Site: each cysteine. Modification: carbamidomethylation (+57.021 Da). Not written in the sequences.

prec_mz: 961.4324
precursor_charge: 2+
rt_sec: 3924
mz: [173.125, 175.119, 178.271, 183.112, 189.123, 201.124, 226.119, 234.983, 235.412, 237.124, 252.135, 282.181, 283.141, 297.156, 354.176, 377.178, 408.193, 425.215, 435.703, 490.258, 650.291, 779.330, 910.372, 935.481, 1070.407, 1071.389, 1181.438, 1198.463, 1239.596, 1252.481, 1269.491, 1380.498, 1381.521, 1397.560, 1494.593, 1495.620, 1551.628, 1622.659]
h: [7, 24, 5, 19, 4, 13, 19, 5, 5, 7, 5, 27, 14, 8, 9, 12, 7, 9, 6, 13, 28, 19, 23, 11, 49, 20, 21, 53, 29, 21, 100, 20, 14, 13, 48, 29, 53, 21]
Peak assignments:
m/z 175.119: y1
m/z 377.178: y3
m/z 490.258: y4
m/z 650.291: y5
m/z 779.330: y6
m/z 910.372: y7
m/z 1070.407: y8
m/z 1198.463: y9
m/z 1269.491: y10
m/z 1397.560: y11
m/z 1494.593: y12
m/z 1551.628: y13
m/z 1622.659: y14
m/z 201.124: b2
m/z 1181.438: y9-NH3
m/z 1252.481: y10-NH3
m/z 183.112: b2-H2O
m/z 282.181: b3-H2O
m/z 226.119: int. PQ
m/z 283.141: int. GPQ
m/z 297.156: int. PQA
m/z 354.176: int. AGPQ
m/z 425.215: int. PQAQ
Top candidate: VTVAGPQAQCMECLSDR
Reliability: almost certain, 99%
Formula: C76H128N24O28S3; Mass error: +0.5 ppm; Matched intensity: 78%; Backbone bonds with an ion: 14 of 16; Observed mass: 1920.850 Da

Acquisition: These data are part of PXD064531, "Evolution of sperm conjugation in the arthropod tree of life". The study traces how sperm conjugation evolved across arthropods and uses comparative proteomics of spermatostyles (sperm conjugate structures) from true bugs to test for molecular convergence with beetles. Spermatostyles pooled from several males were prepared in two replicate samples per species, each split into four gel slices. Sample details: organism: Cuerna striata; material: spermatostyles (pooled from several males); extract: SDS-PAGE gel slice, in-gel tryptic digest; fraction: gel slice 3. Proteins were subjected to digestion with trypsin. Spectra were acquired on Orbitrap Fusion Lumos.